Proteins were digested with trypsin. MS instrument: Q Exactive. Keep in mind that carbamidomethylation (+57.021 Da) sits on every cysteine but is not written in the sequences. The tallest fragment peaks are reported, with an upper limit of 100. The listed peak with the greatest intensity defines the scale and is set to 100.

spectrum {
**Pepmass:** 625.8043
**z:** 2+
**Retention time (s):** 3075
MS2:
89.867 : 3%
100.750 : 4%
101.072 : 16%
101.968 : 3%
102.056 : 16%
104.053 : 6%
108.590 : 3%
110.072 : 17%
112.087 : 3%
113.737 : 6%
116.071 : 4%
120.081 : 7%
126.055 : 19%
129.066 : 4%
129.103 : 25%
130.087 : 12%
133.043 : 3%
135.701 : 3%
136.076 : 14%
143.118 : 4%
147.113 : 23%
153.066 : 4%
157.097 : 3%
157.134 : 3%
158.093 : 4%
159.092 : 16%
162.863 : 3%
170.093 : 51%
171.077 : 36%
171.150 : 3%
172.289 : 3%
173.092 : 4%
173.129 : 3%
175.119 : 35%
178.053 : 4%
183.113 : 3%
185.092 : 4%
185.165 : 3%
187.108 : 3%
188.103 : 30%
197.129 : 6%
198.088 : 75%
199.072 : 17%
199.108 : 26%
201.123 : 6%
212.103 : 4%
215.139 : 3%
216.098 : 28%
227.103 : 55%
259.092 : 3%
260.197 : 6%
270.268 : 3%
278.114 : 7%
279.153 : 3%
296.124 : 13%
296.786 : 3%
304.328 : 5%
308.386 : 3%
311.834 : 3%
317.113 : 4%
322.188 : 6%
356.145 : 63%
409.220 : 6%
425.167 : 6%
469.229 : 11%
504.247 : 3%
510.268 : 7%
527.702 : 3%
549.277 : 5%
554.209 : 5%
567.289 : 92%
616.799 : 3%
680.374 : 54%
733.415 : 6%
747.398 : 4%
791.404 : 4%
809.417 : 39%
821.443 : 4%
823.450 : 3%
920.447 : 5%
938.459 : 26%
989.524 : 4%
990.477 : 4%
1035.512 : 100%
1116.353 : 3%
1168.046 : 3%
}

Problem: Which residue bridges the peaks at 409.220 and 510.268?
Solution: Here the gap is 101.048, a match for threonine (T) with its residue mass of 101.048.

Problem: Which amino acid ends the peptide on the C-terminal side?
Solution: The residue is arginine (R).

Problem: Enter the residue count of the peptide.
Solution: Its length is 11 residues.

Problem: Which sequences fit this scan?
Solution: QSPEEIGTSFR
How sure: 99%

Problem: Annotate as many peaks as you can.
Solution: 101.07: a1 | 102.06: imm(E) | 112.09: imm(R-NH3) | 120.08: imm(F) | 157.10: SP-CO internal | 158.09: y1-NH3 | 175.12: y1 | 185.09: SP internal | 188.10: a2 | 198.09: b2-H2O | 199.07: b2-NH3 | 199.11: PE-CO internal | 216.10: b2 | 227.10: PE internal | 259.09: EE internal | 296.12: b3-NH3 | 322.19: y2 | 356.15: PEE internal | 409.22: y3 | 425.17: b4-NH3 | 469.23: PEEI internal | 510.27: y4 | 549.28: y5-H2O | 554.21: b5-NH3 | 567.29: y5 | 616.80: precursor-H2O++ | 680.37: y6 | 791.40: y7-H2O | 809.42: y7 | 920.45: y8-H2O | 938.46: y8 | 1035.51: y9

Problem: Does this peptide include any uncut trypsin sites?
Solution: Missed cleavages: none.